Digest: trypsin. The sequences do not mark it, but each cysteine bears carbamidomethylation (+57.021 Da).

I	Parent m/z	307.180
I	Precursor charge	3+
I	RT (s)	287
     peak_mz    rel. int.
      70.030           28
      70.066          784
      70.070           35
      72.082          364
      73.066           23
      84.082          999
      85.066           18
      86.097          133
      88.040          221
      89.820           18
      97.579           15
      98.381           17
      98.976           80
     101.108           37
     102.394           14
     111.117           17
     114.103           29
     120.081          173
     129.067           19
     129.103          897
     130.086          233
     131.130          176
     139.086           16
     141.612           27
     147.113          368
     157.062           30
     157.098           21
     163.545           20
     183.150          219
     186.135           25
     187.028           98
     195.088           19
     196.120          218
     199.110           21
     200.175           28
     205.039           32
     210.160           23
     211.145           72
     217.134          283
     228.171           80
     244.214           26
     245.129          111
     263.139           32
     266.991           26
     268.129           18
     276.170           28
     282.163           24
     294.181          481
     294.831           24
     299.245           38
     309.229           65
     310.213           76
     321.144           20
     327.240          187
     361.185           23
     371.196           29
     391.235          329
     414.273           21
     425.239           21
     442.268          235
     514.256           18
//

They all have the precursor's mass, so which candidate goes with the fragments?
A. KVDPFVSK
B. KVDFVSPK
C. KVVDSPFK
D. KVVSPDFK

(C)

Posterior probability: 99%
Fragment assignments: 84.082 -> K-NH3 immonium; 129.103 -> y1-H2O; 70.066 -> P immonium; 294.181 -> y2; 147.113 -> y1; 72.082 -> V immonium; 391.235 -> y3; 217.134 -> int PF-CO; 442.268 -> b4; 130.086 -> y1-NH3; 88.040 -> D immonium; 196.120 -> y3++; 327.240 -> b3; 120.081 -> F immonium; 245.129 -> int PF; 228.171 -> b2; 310.213 -> b3-NH3; 211.145 -> b2-NH3; 309.229 -> b3-H2O; 299.245 -> a3; 101.108 -> a1; 276.170 -> y2-H2O; 200.175 -> a2; 210.160 -> b2-H2O; 425.239 -> b4-NH3; 414.273 -> a4